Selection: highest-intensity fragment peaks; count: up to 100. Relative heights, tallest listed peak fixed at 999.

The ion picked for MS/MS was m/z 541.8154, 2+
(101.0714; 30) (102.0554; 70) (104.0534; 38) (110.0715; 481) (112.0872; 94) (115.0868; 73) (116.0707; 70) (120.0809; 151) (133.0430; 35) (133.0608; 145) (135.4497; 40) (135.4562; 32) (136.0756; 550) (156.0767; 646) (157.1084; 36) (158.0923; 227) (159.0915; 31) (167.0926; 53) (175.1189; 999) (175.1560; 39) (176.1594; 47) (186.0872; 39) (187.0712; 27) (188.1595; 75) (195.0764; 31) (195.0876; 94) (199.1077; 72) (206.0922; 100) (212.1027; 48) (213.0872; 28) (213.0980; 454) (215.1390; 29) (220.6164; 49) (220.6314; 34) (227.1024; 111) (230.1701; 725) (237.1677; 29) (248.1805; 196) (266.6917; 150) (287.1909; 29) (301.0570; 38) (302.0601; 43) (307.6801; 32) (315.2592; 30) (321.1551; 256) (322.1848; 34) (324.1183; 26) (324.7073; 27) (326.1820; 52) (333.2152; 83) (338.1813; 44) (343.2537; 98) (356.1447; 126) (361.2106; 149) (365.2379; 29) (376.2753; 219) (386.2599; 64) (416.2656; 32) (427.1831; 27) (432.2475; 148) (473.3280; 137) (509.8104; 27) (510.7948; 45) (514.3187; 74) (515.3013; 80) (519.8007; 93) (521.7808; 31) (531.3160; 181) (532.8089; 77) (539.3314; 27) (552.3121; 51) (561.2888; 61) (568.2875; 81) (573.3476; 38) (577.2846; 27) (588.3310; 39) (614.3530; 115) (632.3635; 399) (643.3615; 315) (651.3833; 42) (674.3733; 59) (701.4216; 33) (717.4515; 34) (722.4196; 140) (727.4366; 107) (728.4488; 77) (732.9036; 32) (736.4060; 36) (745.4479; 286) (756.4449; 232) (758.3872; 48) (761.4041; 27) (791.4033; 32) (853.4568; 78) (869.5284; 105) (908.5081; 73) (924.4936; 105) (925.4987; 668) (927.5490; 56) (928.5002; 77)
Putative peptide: (+229.16)-MAVTLYR, near certain
Modified residues: a TMT 6/10/11-plex tag on the N-terminus
Chemical formula: C46[13C]4H84N11[15N]O12S
Calculated mass: 1081.6157 Da
Error: +0.5 ppm
Precursor neutral mass: 1081.616 Da
Specificity: one end was not made by the enzyme
Fragment matches:
- 175.1189: y1
- 338.1813: y2
- 552.3121: y4
- 651.3833: y5
- 722.4196: y6
- 361.2106: b1
- 432.2475: b2
- 531.3160: b3
- 632.3635: b4
- 745.4479: b5
- 908.5081: b6
- 157.1084: y1-H2O
- 158.0923: y1-NH3
- 321.1551: y2-NH3
- 614.3530: b4-H2O
- 727.4366: b5-H2O
- 333.2152: a1
- 717.4515: a5
- 532.8089: prec-H2O^2+
- 104.0534: Imm-M
- 112.0872: Imm-R-NH3
- 136.0756: Imm-Y
- 230.1701: cleaved tag

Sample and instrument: Source organism: Oceanidesulfovibrio marinus. Recorded for this sample: run type: fraction series; strain: CS1; material: cells. Protein digestion was performed with trypsin. Instrument = Q Exactive Plus; fragmentation = HCD.